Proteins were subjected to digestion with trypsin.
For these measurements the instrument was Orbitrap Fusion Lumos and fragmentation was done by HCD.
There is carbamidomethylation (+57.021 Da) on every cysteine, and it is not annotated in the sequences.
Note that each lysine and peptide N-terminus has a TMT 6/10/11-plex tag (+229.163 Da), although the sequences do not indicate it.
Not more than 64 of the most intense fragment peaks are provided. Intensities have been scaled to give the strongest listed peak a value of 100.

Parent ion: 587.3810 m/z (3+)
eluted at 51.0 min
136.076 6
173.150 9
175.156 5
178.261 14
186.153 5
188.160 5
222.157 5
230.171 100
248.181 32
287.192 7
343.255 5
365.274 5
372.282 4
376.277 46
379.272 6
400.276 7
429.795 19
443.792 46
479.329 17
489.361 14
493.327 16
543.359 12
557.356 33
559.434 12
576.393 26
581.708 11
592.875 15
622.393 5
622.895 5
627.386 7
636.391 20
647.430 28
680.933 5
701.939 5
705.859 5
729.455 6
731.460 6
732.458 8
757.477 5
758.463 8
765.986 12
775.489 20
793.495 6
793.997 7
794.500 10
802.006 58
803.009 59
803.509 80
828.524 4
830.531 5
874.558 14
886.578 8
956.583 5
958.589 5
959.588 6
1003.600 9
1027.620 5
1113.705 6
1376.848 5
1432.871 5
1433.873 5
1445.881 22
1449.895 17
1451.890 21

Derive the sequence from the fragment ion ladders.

Precursor: m/z 587.3810; charge: 3+; neutral mass: 1759.121 Da.

From the C-terminus, the y series, with water plus one proton (19.018) as its origin:
y1 376.277: +357.259 = K(+229.16)
y2 489.361: +113.084 = L/I
y3 576.393: +87.032 = S
y4 647.430: +71.037 = A
y5 775.489: +128.059 = Q
y6 874.558: +99.069 = V
y7 1003.600: +129.042 = E
Last y ion to MH+: 756.53 = a gap that this step does not resolve

We read the b series from the N-terminus, starting from a proton (1.007):
b1 287.192: +286.185 = G with the terminal +229.16
b2 400.276: +113.084 = L/I
b4 886.578: +486.302 = a gap (could be E + K(+229.16), in either order)
b6 1113.705: +227.127 = a gap (could be A + R, or L/I + N, or Q + V, in either order)

b 400.276 plus y 1003.600 differs from the neutral mass plus two protons by 357.26 = K(+229.16)

The peptide that matches is GLKEVQASLK, with a calculated mass of 1759.118 Da. Note that the steps do not separate L from I.

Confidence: 0.99
Matched peaks:
230.171 → cleaved tag
287.192 → b1
372.282 → a2
376.277 → y1
379.272 → b3^2
400.276 → b2
443.792 → b4^2
489.361 → y2
493.327 → b5^2
557.356 → b6^2
576.393 → y3
581.708 → precursor-NH3^3
592.875 → b7^2
627.386 → b8-H2O^2
636.391 → b8^2
647.430 → y4
680.933 → y8^2
757.477 → y5-H2O
758.463 → y5-NH3
775.489 → y5
874.558 → y6
886.578 → b4
1003.600 → y7
1113.705 → b6